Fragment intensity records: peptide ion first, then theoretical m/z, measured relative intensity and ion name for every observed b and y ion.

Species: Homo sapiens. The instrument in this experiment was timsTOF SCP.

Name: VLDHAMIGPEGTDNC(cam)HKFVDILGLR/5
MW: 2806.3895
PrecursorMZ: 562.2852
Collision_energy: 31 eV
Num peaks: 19
229.6579 61 y4^2
288.2030 46 y2
328.1867 61 b3
345.2245 83 y3
458.3085 89 y4
465.2456 50 b4
536.2827 76 b5
571.3926 36 y5
667.3232 26 b6
679.3741 50 y11^2
686.4196 100 y6
736.3956 43 y12^2
780.4073 28 b7
785.4880 49 y7
793.9090 78 y13^2
837.4287 45 b8
872.9436 40 y15^2
932.5564 10 y8
1060.6514 62 y9

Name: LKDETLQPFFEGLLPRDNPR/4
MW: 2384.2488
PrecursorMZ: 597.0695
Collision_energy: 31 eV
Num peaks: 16
242.1863 60 b2
377.7014 66 y6^2
386.2146 72 y3
434.2434 60 y7^2
486.2558 15 b4
519.2961 8 y9^2
583.8174 33 y10^2
587.3035 51 b5
657.3427 21 y5
657.3517 67 y11^2
700.3876 43 b6
730.8859 67 y12^2
754.3954 23 y6
779.4122 100 y13^2
867.4796 17 y7
1037.5851 39 y9

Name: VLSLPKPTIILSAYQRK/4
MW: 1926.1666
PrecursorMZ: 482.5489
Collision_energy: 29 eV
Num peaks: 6
300.1918 17 b3
431.2725 46 y3
645.3824 100 y11^2
665.3729 24 y5
752.4050 72 y6
865.4890 40 y7

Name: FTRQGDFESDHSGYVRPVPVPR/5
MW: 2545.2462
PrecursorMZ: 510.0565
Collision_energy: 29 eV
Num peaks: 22
249.1234 21 b2
272.1717 29 y2
284.1843 19 y5^2
332.7107 20 y6^2
405.2245 19 b3
460.2954 32 y8^2
468.2929 46 y4
491.2249 47 b8^2
533.2831 9 b4
541.8271 23 y9^2
567.3613 22 y5
570.3378 27 y10^2
590.3045 16 b5
613.8538 100 y11^2
664.4141 10 y6
682.3833 44 y12^2
705.3315 24 b6
739.8968 22 y13^2
783.4128 18 y14^2
852.3999 7 b7
921.4683 34 y16^2
941.9270 22 b16^2

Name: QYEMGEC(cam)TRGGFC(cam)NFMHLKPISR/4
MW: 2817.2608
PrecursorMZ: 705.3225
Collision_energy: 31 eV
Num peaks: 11
292.1292 55 b2
375.2350 18 y3
421.1718 42 b3
425.7665 40 y7^2
472.2878 26 y4
491.2867 100 y8^2
600.3828 31 y5
713.4669 11 y6
832.4134 44 y14^2
850.5258 31 y7
981.5662 17 y8

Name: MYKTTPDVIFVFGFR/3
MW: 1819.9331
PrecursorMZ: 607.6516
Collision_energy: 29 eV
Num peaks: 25
295.1111 17 b2
313.1544 20 b5^2
322.1874 46 y2
379.2088 33 y3
386.7107 23 y6^2
419.1942 43 b7^2
423.2061 19 b3
443.2527 31 y7^2
468.7284 29 b8^2
524.2537 20 b4
525.2704 36 b9^2
526.2772 69 y4
598.8046 21 b10^2
625.3014 31 b5
625.3456 45 y5
648.3389 25 b11^2
750.3838 13 b13^2
772.4141 100 y6
837.3811 26 b7
885.4981 17 y7
936.4495 26 b8
984.5665 3 y8
1049.5336 10 b9
1099.5935 7 y9
1196.6021 13 b10

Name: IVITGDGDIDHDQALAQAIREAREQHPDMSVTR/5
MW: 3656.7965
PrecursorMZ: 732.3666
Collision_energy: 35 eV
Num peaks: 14
213.1598 54 b2
403.1973 54 y7^2
427.2915 51 b4
593.3076 100 y5
600.2773 84 y10^2
708.3345 81 y6
713.8464 66 y12^2
771.3883 71 b8
805.3873 42 y7
881.9340 55 b17^2
917.4525 11 b18^2
942.4462 43 y8
948.4789 60 y16^2
1070.5048 25 y9